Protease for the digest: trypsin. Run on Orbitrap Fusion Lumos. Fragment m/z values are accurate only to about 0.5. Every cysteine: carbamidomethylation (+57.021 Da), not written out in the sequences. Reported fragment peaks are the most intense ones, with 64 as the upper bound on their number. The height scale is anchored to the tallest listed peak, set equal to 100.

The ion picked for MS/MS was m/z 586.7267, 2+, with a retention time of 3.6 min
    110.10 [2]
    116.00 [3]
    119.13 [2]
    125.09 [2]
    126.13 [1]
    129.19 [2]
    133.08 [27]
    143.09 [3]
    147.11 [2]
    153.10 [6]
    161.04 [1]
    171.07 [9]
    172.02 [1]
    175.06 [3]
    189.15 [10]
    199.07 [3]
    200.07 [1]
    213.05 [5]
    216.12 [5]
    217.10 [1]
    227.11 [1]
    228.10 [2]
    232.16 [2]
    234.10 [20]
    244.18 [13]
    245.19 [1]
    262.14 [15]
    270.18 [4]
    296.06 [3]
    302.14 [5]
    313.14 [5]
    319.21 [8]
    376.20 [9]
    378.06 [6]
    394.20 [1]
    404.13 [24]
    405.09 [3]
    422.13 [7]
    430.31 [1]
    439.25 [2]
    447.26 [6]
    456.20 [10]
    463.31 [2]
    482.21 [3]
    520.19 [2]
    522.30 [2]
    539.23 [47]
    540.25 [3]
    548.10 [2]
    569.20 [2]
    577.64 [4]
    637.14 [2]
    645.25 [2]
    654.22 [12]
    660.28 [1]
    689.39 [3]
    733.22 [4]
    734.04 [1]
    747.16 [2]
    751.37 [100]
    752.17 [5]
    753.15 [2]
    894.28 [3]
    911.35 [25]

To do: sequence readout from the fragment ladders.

The neutral mass of the precursor (m/z 586.7267, 2+) is 1171.439 Da.

y ladder, starting at 19.018 for water plus a proton, read from the C-terminus:
y1 175.06: +156.04 = R
y2 232.16: +57.10 = G
y3 319.21: +87.05 = S
y4 482.21: +163.00 = Y
y5 539.23: +57.02 = G
y6 654.22: +114.99 = D
y7 751.37: +97.15 = P
y8 911.35: +159.98 = C(+57.02)
MH+ minus the last y ion: 261.10 = a mass that would fit C(+57.02) + T, or F + N, or M(+15.99) + N

b series, reading in from the N-terminus, initial value a proton (1.007):
b2 262.14: +261.13 = a mass that would fit C(+57.02) + T, or F + N, or M(+15.99) + N
b3 422.13: +159.99 = C(+57.02)

Reading, N- to C-terminus: {261.13}CPDGYSGR (unresolved stretches are given as masses).

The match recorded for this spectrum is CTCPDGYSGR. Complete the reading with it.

261.13 = C(cam)T (calculated 261.078)
The whole peptide comes to 1171.439 Da, against 1171.439 measured.

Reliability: 99%
Ion assignments: 133.08 (a(1)) | 175.06 (y(1)) | 232.16 (y(2)) | 234.10 (a(2)) | 244.18 (b(2)-H2O) | 262.14 (b(2)) | 270.18 (y(5)^2+) | 302.14 (y(3)-NH3) | 319.21 (y(3)) | 376.20 (y(7)^2+) | 404.13 (b(3)-H2O) | 422.13 (b(3)) | 456.20 (y(8)^2+) | 482.21 (y(4)) | 522.30 (y(5)-NH3) | 539.23 (y(5)) | 540.25 (y(5) iso1) | 654.22 (y(6)) | 751.37 (y(7)) | 894.28 (y(8)-NH3) | 911.35 (y(8))